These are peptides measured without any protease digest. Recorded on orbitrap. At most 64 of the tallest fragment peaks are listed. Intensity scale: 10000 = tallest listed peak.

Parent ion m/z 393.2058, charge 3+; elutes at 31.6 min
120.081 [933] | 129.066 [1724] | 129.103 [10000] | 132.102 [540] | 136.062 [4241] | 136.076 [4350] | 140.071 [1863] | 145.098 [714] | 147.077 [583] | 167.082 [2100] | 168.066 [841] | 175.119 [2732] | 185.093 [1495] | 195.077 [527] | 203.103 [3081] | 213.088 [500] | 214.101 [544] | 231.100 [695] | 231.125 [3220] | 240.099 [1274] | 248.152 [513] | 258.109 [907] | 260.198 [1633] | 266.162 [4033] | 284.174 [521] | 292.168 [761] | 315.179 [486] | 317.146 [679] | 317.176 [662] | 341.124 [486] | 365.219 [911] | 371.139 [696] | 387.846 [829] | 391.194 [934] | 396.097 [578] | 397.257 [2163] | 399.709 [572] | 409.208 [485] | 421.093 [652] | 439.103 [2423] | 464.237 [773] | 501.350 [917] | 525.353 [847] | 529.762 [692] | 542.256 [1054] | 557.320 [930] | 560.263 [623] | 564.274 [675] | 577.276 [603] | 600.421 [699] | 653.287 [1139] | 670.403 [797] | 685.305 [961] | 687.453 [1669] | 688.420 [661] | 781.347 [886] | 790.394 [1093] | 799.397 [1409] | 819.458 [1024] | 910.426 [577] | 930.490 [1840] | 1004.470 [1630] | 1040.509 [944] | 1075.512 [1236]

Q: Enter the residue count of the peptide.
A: Peptide length = 9 residues.

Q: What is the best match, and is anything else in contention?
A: TEQMYKHKL 0.99

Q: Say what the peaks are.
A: 136.076 [Imm-Y], 203.103 [a2], 397.257 [y3], 930.490 [y7-NH3], 260.198 [y2], 819.458 [y6], 557.320 [internal-YKHK], 781.347 [b6], 525.353 [y4], 231.100 [b2], 688.420 [y5], 560.263 [internal-MYKH], 132.102 [y1], 213.088 [b2-H2O]

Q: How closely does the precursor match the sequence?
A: The calculated m/z comes out at 393.2060, for an error of -0.5 ppm.

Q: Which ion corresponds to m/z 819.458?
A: m/z 819.458 is y6: the last 6 residues (MYKHKL), charge 1+.

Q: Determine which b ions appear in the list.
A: b2 and b6.

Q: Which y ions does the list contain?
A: y1, y2, y3, y4, y5 and y6.